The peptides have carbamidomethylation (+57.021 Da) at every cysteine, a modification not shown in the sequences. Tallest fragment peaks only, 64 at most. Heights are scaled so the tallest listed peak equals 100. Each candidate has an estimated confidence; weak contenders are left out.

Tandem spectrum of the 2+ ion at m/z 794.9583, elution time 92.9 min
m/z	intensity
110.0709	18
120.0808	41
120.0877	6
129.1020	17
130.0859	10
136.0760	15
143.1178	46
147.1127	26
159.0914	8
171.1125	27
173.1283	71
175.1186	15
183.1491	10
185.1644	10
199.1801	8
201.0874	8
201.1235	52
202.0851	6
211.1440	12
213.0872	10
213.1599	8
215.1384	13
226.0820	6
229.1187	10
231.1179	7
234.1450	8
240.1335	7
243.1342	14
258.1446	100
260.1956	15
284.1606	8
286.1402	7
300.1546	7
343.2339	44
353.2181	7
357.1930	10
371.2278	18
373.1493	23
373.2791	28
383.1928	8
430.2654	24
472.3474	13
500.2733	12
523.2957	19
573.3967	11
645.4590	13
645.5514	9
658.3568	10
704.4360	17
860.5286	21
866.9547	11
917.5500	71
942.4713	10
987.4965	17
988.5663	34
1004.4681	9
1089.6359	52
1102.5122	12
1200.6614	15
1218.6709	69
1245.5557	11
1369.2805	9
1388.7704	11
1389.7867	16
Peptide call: SLGIETAGGVMTVLIK
Est. probability: 0.65
Could also be: SLGLETAGGVMTVLIK (confidence 0.35)
Mass alone cannot separate the I and L versions.
Ions assigned, assuming the first:
y(1)-H2O: 129.1020
y(1)-NH3: 130.0859
int. LG-CO: 143.1178
y(1): 147.1127
int. LG: 171.1125
a(2): 173.1283
int. VL-CO: 185.1644
b(2): 201.1235
int. VL: 213.1599
int. IE-CO: 215.1384
int. VM: 231.1179
b(3)-H2O: 240.1335
int. IE: 243.1342
b(3): 258.1446
y(2): 260.1956
int. GIE: 300.1546
a(4): 343.2339
b(4)-H2O: 353.2181
b(4): 371.2278
y(3): 373.2791
y(4): 472.3474
b(5): 500.2733
y(5): 573.3967
y(6): 704.4360
y(8): 860.5286
y(9): 917.5500
y(10): 988.5663
y(11): 1089.6359
y(12)-H2O: 1200.6614
y(12): 1218.6709
y(14): 1388.7704

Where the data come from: The sample originates from Mus musculus. Recorded for this sample: material: brain tryptic digest; dose: 100 ng peptide injected. Proteins were subjected to digestion with trypsin. Acquisition: HCD on Q Exactive.